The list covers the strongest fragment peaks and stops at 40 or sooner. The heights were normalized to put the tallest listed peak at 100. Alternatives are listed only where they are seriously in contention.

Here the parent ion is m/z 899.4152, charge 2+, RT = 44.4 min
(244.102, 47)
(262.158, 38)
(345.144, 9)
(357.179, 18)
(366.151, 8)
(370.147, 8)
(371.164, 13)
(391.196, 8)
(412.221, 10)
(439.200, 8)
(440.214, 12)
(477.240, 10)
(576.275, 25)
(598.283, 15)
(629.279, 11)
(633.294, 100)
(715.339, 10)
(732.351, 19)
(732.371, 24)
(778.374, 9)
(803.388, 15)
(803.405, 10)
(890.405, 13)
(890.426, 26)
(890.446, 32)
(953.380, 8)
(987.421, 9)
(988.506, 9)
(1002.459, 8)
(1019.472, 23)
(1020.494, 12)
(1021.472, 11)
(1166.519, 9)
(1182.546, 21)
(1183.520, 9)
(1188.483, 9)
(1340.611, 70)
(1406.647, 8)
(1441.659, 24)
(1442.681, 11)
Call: DGALTGTYESAVGNAESR
Confidence: 0.99
Modified residues: none
Molecular formula: C73H116N22O31
Precursor error: -1.0 ppm
Explained intensity: 55%
Neutral mass: 1796.816 Da
Specificity: one end was not made by the enzyme
Order taken from the database: D1-L4, G6-T7, N14-A15, E16-R18
Ions assigned: y3 +ESR = 391.20, y5 +NA = 576.28, y6 +G = 633.29, y7 +V = 732.37, y8 +A = 803.41, y9 +S = 890.43, y10 +E = 1019.47, y11 +Y = 1182.55, y13 +GT = 1340.61, y14 +T = 1441.66, b4 = 357.18, y7-17 = 715.34, y10-17 = 1002.46, b5-18 = 440.21, b7-18 = 598.28, precursor-18(2+) = 890.41

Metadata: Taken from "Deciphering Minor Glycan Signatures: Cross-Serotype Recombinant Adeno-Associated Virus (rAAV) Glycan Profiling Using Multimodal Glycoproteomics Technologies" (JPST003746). Recorded for this sample: organism: adeno-associated virus (recombinant vector); strain: AAV serotype 5; material: purified recombinant AAV vector preparation. Protease for the digest: Asp-N. Instrument used: timsTOF fleX MALDI-2.